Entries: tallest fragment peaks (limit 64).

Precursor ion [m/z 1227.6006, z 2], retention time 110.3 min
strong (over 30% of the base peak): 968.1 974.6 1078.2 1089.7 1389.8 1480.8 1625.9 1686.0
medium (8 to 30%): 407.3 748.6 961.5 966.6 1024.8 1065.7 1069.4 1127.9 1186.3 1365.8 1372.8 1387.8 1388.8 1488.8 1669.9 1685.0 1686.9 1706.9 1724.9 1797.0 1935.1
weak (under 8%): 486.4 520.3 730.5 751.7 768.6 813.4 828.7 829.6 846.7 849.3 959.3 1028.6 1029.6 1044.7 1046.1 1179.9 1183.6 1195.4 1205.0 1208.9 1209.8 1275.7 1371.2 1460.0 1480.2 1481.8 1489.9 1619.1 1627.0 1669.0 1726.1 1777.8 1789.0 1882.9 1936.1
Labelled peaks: 748.6: y7, 974.6: y9, 1089.7: y10, 1275.7: y12, 1389.8: y13, 1488.8: y14, 1625.9: y15, 813.4: y15(2+), 1724.9: y16, 1935.1: y18, 968.1: y18(2+), 1024.8: y19(2+), 407.3: b3, 520.3: b4, 730.5: b6, 829.6: b7, 966.6: b8, 1065.7: b9, 1179.9: b10, 1365.8: b12, 1480.8: b13, 1706.9: b15, 1372.8: y13-NH3, 1481.8: b13 M+1, 1489.9: y14 M+1, 1627.0: y15 M+1, 1726.1: y16 M+1, 1936.1: y18 M+1
Shortlist:
* [Carbamidomethyl]-GYEIPIVHVNADDPEAC[Carbamidomethyl]LSAVK | more likely than not
* GYE[Carbamidomethyl]IPIVHVNADDPEAC[Carbamidomethyl]LSAVK | less likely
Neutral mass: 2453.187 Da

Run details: The sample was sourced from Bacillus subtilis subsp. subtilis str. 168. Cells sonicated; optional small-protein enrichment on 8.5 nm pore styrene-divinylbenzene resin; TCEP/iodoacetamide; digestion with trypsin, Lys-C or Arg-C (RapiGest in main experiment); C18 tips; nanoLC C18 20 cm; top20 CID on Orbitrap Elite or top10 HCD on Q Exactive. Experimental condition: strain: 168 trp+; material: cells; extract: trypsin digest; method: LTQ Orbitrap Elite, CID. The protease here was trypsin. Fragmentation type: CID. Low-resolution MS/MS; allow 0.5 m/z on fragment masses.